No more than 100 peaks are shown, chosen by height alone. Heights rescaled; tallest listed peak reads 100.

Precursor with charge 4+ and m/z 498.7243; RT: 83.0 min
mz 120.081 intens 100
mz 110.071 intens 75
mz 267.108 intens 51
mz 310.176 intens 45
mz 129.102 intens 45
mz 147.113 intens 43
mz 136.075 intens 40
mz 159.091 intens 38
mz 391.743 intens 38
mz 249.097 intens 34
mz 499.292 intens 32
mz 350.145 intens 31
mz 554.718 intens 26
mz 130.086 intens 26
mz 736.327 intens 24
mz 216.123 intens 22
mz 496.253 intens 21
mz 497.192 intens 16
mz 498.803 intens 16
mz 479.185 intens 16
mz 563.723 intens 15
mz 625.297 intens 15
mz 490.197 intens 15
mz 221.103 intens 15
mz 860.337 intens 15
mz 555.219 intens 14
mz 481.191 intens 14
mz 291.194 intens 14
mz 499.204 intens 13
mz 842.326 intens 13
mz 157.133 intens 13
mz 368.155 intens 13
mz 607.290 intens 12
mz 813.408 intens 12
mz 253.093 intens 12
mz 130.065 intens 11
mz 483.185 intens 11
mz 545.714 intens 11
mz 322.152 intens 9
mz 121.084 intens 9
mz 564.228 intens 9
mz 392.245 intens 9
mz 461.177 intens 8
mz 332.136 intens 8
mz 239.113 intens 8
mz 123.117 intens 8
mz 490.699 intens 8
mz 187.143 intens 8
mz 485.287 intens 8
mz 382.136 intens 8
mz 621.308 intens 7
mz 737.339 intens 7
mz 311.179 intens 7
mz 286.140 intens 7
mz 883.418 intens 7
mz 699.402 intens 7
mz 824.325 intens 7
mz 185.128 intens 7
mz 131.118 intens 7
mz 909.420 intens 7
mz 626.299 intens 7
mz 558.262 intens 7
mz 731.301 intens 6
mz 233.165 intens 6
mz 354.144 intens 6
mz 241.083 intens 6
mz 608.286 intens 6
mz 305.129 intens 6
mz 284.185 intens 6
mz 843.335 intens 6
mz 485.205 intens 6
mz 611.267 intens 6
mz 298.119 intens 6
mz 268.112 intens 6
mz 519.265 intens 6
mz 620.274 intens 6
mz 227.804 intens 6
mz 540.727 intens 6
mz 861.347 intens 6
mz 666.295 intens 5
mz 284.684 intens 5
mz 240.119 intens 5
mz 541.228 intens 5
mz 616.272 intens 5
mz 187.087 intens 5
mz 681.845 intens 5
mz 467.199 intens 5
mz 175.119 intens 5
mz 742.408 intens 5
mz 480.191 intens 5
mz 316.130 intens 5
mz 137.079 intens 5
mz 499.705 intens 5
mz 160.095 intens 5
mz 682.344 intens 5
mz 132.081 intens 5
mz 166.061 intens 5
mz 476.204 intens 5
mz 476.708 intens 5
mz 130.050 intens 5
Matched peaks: 147.113: y1; 310.176: y2; 496.253: y3; 625.297: y4; 267.108: b2; 368.155: b3; 860.337: b7; 563.723: b9++; 620.274: b10++; 129.102: y1-H2O; 130.086: y1-NH3; 607.290: y4-H2O; 736.327: y5-NH3; 558.262: y8-NH3++; 666.295: y10-NH3++; 249.097: b2-H2O; 350.145: b3-H2O; 479.185: b4-H2O; 842.326: b7-H2O; 490.197: b8-H2O++; 554.718: b9-H2O++; 611.267: b10-H2O++; 239.113: a2; 253.093: int(DH); 298.119: int(EW-H2O); 316.130: int(EW); 382.136: int(DHE); 483.185: int(TDHE); 110.071: Imm-H; 120.081: Imm-F; 136.075: Imm-Y; 159.091: Imm-W; 121.084: Imm-F 13C; 137.079: Imm-Y 13C; 160.095: Imm-W 13C; 268.112: b2 13C; 311.179: y2 13C; 480.191: b4-H2O 13C; 490.699: b8-H2O++ 13C; 555.219: b9-H2O++ 13C; 564.228: b9++ 13C; 626.299: y4 13C; 843.335: b7-H2O 13C; 861.347: b7 13C
Sequence: EHTEFTDHELQEWYK
Reliability: 99%
Precursor error: -0.8 ppm
Matched intensity: 64%
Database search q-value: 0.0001
From protein: Hippocalcin-like protein 1 (Hpcal1, P62748)
Protein positions: 18-32
Protein's organism: Mus musculus
Observed mass: 1990.868 Da
Residues whose order the peaks leave open: E1-H2, E4-D7, H8-E9

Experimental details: The sample was prepared from Mus musculus. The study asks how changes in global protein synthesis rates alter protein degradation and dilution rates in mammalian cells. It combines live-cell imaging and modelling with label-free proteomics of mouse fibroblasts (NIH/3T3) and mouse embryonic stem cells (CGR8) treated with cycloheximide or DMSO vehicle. Digestion enzyme: trypsin. The peptide ions were fragmented by HCD; the mass spectrometer was Orbitrap Exploris 480.